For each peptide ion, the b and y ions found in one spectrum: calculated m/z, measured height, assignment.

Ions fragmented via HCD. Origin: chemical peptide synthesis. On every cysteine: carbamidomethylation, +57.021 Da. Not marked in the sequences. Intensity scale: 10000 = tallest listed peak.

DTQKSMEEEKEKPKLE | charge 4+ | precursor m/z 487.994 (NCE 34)
```text
mz 148.0604 | int 10000 | ion y1
mz 217.0819 | int 3000 | ion b2
mz 243.6497 | int 500 | ion y4(2+)
mz 261.1445 | int 1700 | ion y2
mz 280.6374 | int 100 | ion b5(2+)
mz 307.6972 | int 200 | ion y5(2+)
mz 345.1405 | int 200 | ion b3
mz 389.2395 | int 400 | ion y3
mz 436.2660 | int 700 | ion y7(2+)
mz 473.2354 | int 500 | ion b4
mz 486.2922 | int 1899 | ion y4
mz 492.9132 | int 300 | ion y12(3+)
mz 535.6115 | int 600 | ion y13(3+)
mz 560.2675 | int 900 | ion b5
mz 565.3086 | int 1500 | ion y9(2+)
mz 578.2977 | int 700 | ion y14(3+)
mz 601.3049 | int 700 | ion b15(3+)
mz 611.9803 | int 400 | ion y15(3+)
mz 614.3872 | int 500 | ion y5
mz 629.8299 | int 1899 | ion y10(2+)
mz 695.3502 | int 500 | ion y11(2+)
mz 738.8661 | int 1000 | ion y12(2+)
mz 743.4298 | int 500 | ion y6
mz 802.9136 | int 500 | ion y13(2+)
```

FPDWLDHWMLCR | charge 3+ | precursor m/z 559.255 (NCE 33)
```text
mz 175.1190 | int 1100 | ion y1
mz 245.1284 | int 600 | ion b2
mz 335.1496 | int 1100 | ion y2
mz 360.1554 | int 400 | ion b3
mz 383.1804 | int 400 | ion y5(2+)
mz 448.2337 | int 2400 | ion y3
mz 451.7098 | int 2300 | ion y6(2+)
mz 456.2060 | int 200 | ion b7(2+)
mz 509.2233 | int 1200 | ion y7(2+)
mz 565.7653 | int 1899 | ion y8(2+)
mz 579.2742 | int 6001 | ion y4
mz 658.8050 | int 5698 | ion y9(2+)
mz 659.3188 | int 3601 | ion b5
mz 716.3185 | int 8398 | ion y10(2+)
mz 764.8448 | int 6201 | ion y11(2+)
mz 765.3535 | int 10000 | ion y5
mz 774.3457 | int 400 | ion b6
mz 902.4124 | int 2400 | ion y6
mz 911.4046 | int 600 | ion b7
mz 1017.4393 | int 2800 | ion y7
mz 1130.5234 | int 1000 | ion y8
mz 1316.6027 | int 200 | ion y9
```

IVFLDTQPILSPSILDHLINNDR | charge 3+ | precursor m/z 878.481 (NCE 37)
```text
mz 175.1190 | int 2300 | ion y1
mz 213.1598 | int 10000 | ion b2
mz 290.1459 | int 300 | ion y2
mz 360.2282 | int 4399 | ion b3
mz 404.1888 | int 500 | ion y3
mz 441.2330 | int 500 | ion y7(2+)
mz 473.3122 | int 400 | ion b4
mz 498.7465 | int 200 | ion y8(2+)
mz 518.2318 | int 2300 | ion y4
mz 555.2885 | int 600 | ion y9(2+)
mz 611.8306 | int 400 | ion y10(2+)
mz 631.3158 | int 2400 | ion y5
mz 655.3466 | int 400 | ion y11(2+)
mz 689.3868 | int 200 | ion b6
mz 703.8730 | int 3401 | ion y12(2+)
mz 744.3999 | int 1899 | ion y6
mz 747.3890 | int 1899 | ion y13(2+)
mz 803.9310 | int 900 | ion y14(2+)
mz 817.4454 | int 100 | ion b7
mz 860.4730 | int 200 | ion y15(2+)
mz 881.4588 | int 6899 | ion y7
mz 908.9995 | int 1400 | ion y16(2+)
mz 996.4857 | int 2100 | ion y8
mz 1109.5698 | int 2200 | ion y9
mz 1222.6538 | int 500 | ion y10
mz 1309.6859 | int 900 | ion y11
mz 1406.7386 | int 5298 | ion y12
mz 1493.7706 | int 2600 | ion y13
mz 1606.8547 | int 1100 | ion y14
mz 1719.9388 | int 200 | ion y15
mz 1816.9916 | int 500 | ion y16
```

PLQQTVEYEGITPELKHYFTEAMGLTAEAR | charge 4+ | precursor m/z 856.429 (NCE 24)
```text
mz 211.1441 | int 1818 | ion b2
mz 246.1561 | int 1818 | ion y2
mz 339.2027 | int 1818 | ion b3
mz 446.2358 | int 1818 | ion y4
mz 467.2613 | int 1818 | ion b4
mz 547.2834 | int 4546 | ion y5
mz 568.3090 | int 909 | ion b5
mz 660.3675 | int 1818 | ion y6
mz 667.3774 | int 1818 | ion b6
mz 688.6788 | int 1818 | ion y18(3+)
mz 709.6968 | int 909 | ion b18(3+)
mz 717.3890 | int 10000 | ion y7
mz 722.3614 | int 909 | ion y19(3+)
mz 796.4199 | int 2727 | ion b7
mz 835.4163 | int 3635 | ion b21(3+)
mz 848.4294 | int 7271 | ion y8
mz 859.0953 | int 2727 | ion b22(3+)
mz 876.4319 | int 909 | ion y23(3+)
mz 919.4666 | int 3635 | ion y9
mz 959.4833 | int 1818 | ion b8
mz 1032.5145 | int 9092 | ion y18(2+)
mz 1048.5092 | int 1818 | ion y10
mz 1083.0385 | int 3635 | ion y19(2+)
mz 1083.5322 | int 4546 | ion b29(3+)
mz 1088.5259 | int 909 | ion b9
mz 1145.5474 | int 4546 | ion b10
mz 1149.5569 | int 1818 | ion y11
mz 1168.0912 | int 909 | ion y21(2+)
mz 1258.6313 | int 909 | ion b11
```

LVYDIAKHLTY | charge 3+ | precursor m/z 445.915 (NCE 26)
```text
mz 182.0812 | int 1100 | ion y1
mz 213.1598 | int 1700 | ion b2
mz 283.1288 | int 1300 | ion y2
mz 423.2476 | int 900 | ion y7(2+)
mz 470.7662 | int 300 | ion b8(2+)
mz 480.7611 | int 900 | ion y8(2+)
mz 491.2500 | int 200 | ion b4
mz 527.3082 | int 200 | ion b9(2+)
mz 533.2719 | int 400 | ion y4
mz 562.2928 | int 10000 | ion y9(2+)
mz 577.8320 | int 200 | ion b10(2+)
mz 611.8270 | int 3799 | ion y10(2+)
mz 661.3668 | int 600 | ion y5
mz 732.4039 | int 1200 | ion y6
mz 845.4880 | int 700 | ion y7
mz 940.5251 | int 300 | ion b8
mz 960.5149 | int 1000 | ion y8
```

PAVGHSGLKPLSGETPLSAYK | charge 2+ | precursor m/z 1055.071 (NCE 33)
```text
mz 147.1128 | int 1154 | ion y1
mz 169.0972 | int 1538 | ion b2
mz 268.1656 | int 385 | ion b3
mz 310.1761 | int 2693 | ion y2
mz 381.2133 | int 1923 | ion y3
mz 462.2459 | int 4614 | ion b5
mz 468.2453 | int 4231 | ion y4
mz 549.2780 | int 3076 | ion b6
mz 606.2994 | int 1538 | ion b7
mz 678.3821 | int 7310 | ion y6
mz 716.3832 | int 1923 | ion b15(2+)
mz 719.3835 | int 5386 | ion b8
mz 764.9095 | int 769 | ion b16(2+)
mz 779.4298 | int 2307 | ion y7
mz 821.4516 | int 1154 | ion b17(2+)
mz 824.4512 | int 385 | ion y16(2+)
mz 847.4785 | int 7310 | ion b9
mz 864.9676 | int 1538 | ion b18(2+)
mz 892.9807 | int 1538 | ion y17(2+)
mz 900.4861 | int 2307 | ion b19(2+)
mz 921.4915 | int 1923 | ion y18(2+)
mz 965.4938 | int 1538 | ion y9
mz 971.0256 | int 1538 | ion y19(2+)
mz 982.0178 | int 1154 | ion b20(2+)
mz 1006.5442 | int 1154 | ion y20(2+)
mz 1052.5259 | int 1538 | ion y10
mz 1057.6152 | int 1154 | ion b11
mz 1144.6473 | int 1154 | ion b12
mz 1262.6627 | int 10000 | ion y12
mz 1330.7114 | int 1154 | ion b14
mz 1390.7577 | int 1923 | ion y13
mz 1431.7590 | int 2307 | ion b15
mz 1560.8632 | int 769 | ion y15
mz 1647.8953 | int 769 | ion y16
```

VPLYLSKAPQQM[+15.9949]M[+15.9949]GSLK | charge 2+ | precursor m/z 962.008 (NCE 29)
```text
mz 147.1128 | int 800 | ion y1
mz 197.1284 | int 2800 | ion b2
mz 260.1969 | int 500 | ion y2
mz 310.2125 | int 3000 | ion b3
mz 347.2289 | int 400 | ion y3
mz 404.2504 | int 1000 | ion y4
mz 473.2758 | int 4900 | ion b4
mz 551.2858 | int 1000 | ion y5
mz 586.3599 | int 4800 | ion b5
mz 625.8152 | int 200 | ion y11(2+)
mz 669.3312 | int 700 | ion y12(2+)
mz 673.3920 | int 1500 | ion b6
mz 698.3212 | int 700 | ion y6
mz 725.8733 | int 800 | ion y13(2+)
mz 760.3860 | int 200 | ion b13(2+)
mz 801.4869 | int 5298 | ion b7
mz 807.4049 | int 1300 | ion y14(2+)
mz 826.3798 | int 500 | ion y7
mz 863.9470 | int 400 | ion y15(2+)
mz 872.5240 | int 8599 | ion b8
mz 912.4733 | int 3201 | ion y16(2+)
mz 1051.4911 | int 10000 | ion y9
mz 1097.6354 | int 600 | ion b10
mz 1122.5282 | int 5698 | ion y10
mz 1225.6940 | int 300 | ion b11
mz 1250.6232 | int 1700 | ion y11
mz 1337.6552 | int 3501 | ion y12
mz 1450.7393 | int 1600 | ion y13
mz 1613.8026 | int 700 | ion y14
mz 1726.8866 | int 400 | ion y15
```

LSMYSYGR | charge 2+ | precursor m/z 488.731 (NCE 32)
```text
mz 175.1190 | int 1200 | ion y1
mz 201.1234 | int 3601 | ion b2
mz 232.1404 | int 600 | ion y2
mz 323.1532 | int 200 | ion y5(2+)
mz 332.1638 | int 200 | ion b3
mz 388.6734 | int 200 | ion y6(2+)
mz 395.2037 | int 1300 | ion y3
mz 482.2358 | int 7202 | ion y4
mz 645.2991 | int 10000 | ion y5
mz 776.3396 | int 7700 | ion y6
mz 863.3716 | int 7900 | ion y7
```

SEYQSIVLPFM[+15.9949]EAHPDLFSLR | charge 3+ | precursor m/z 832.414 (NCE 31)
```text
mz 175.1190 | int 900 | ion y1
mz 217.0819 | int 3501 | ion b2
mz 288.2030 | int 200 | ion y2
mz 375.2350 | int 400 | ion y3
mz 380.1452 | int 1400 | ion b3
mz 492.7667 | int 300 | ion y8(2+)
mz 508.2038 | int 500 | ion b4
mz 522.3035 | int 400 | ion y4
mz 595.2358 | int 700 | ion b5
mz 635.3875 | int 1700 | ion y5
mz 666.3243 | int 1100 | ion y11(2+)
mz 739.8585 | int 600 | ion y12(2+)
mz 750.4145 | int 400 | ion y6
mz 788.3848 | int 10000 | ion y13(2+)
mz 807.3883 | int 200 | ion b7
mz 844.9269 | int 3401 | ion y14(2+)
mz 847.4672 | int 6299 | ion y7
mz 894.4611 | int 1700 | ion y15(2+)
mz 951.0031 | int 500 | ion y16(2+)
mz 984.5261 | int 2200 | ion y8
mz 994.5192 | int 900 | ion y17(2+)
mz 1055.5632 | int 1200 | ion y9
mz 1184.6058 | int 700 | ion y10
mz 1331.6412 | int 200 | ion y11
mz 1478.7097 | int 200 | ion y12
mz 1575.7625 | int 1200 | ion y13
mz 1688.8464 | int 200 | ion y14
```

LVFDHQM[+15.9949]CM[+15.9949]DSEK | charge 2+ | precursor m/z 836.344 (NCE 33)
```text
mz 147.1128 | int 7310 | ion y1
mz 213.1598 | int 10000 | ion b2
mz 276.1554 | int 2581 | ion y2
mz 360.2282 | int 323 | ion b3
mz 363.1874 | int 9248 | ion y3
mz 475.2551 | int 1505 | ion b4
mz 478.2144 | int 2795 | ion y4
mz 599.2203 | int 5161 | ion y9(2+)
mz 612.3140 | int 3765 | ion b5
mz 625.2498 | int 1936 | ion y5
mz 655.2542 | int 430 | ion b10(2+)
mz 656.7338 | int 1827 | ion y10(2+)
mz 698.7701 | int 5483 | ion b11(2+)
mz 730.2679 | int 5591 | ion y11(2+)
mz 740.3726 | int 4194 | ion b6
mz 779.8022 | int 1505 | ion y12(2+)
mz 785.2804 | int 2366 | ion y6
mz 887.4080 | int 968 | ion b7
mz 1047.4386 | int 1075 | ion b8
mz 1060.3744 | int 1398 | ion y8
mz 1197.4333 | int 1613 | ion y9
mz 1309.5010 | int 753 | ion b10
mz 1312.4602 | int 1183 | ion y10
mz 1396.5331 | int 1398 | ion b11
mz 1459.5287 | int 1183 | ion y11
```

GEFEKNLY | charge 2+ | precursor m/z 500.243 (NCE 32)
```text
mz 182.0812 | int 10000 | ion y1
mz 187.0713 | int 4700 | ion b2
mz 295.1652 | int 900 | ion y2
mz 334.1397 | int 800 | ion b3
mz 407.2107 | int 400 | ion y6(2+)
mz 409.2082 | int 500 | ion y3
mz 463.1823 | int 1100 | ion b4
mz 537.3031 | int 2900 | ion y4
mz 591.2773 | int 800 | ion b5
mz 666.3457 | int 1801 | ion y5
mz 705.3203 | int 4700 | ion b6
mz 813.4141 | int 2200 | ion y6
mz 818.4043 | int 1600 | ion b7
```

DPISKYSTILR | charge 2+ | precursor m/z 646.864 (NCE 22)
```text
mz 175.1190 | int 100 | ion y1
mz 213.0870 | int 200 | ion b2
mz 326.1711 | int 400 | ion b3
mz 413.2031 | int 300 | ion b4
mz 484.2822 | int 300 | ion y8(2+)
mz 540.8242 | int 400 | ion y9(2+)
mz 589.3506 | int 10000 | ion y10(2+)
mz 704.3614 | int 100 | ion b6
mz 752.4301 | int 900 | ion y6
mz 880.5251 | int 300 | ion y7
mz 967.5571 | int 900 | ion y8
```

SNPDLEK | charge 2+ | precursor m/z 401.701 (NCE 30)
```text
mz 147.1128 | int 1700 | ion y1
mz 202.0822 | int 3501 | ion b2
mz 276.1554 | int 1300 | ion y2
mz 301.1632 | int 3101 | ion y5(2+)
mz 389.2395 | int 2100 | ion y3
mz 504.2664 | int 1500 | ion y4
mz 601.3192 | int 10000 | ion y5
```

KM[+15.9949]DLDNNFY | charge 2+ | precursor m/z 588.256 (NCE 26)
```text
mz 182.0812 | int 5801 | ion y1
mz 276.1376 | int 400 | ion b2
mz 310.1414 | int 200 | ion b5(2+)
mz 329.1496 | int 3000 | ion y2
mz 367.1629 | int 300 | ion b6(2+)
mz 391.1646 | int 300 | ion b3
mz 424.1844 | int 3101 | ion b7(2+)
mz 443.1925 | int 200 | ion y3
mz 497.7186 | int 2000 | ion b8(2+)
mz 504.2487 | int 1500 | ion b4
mz 557.2354 | int 600 | ion y4
mz 619.2756 | int 1300 | ion b5
mz 733.3185 | int 1899 | ion b6
mz 847.3615 | int 10000 | ion b7
mz 994.4299 | int 3501 | ion b8
```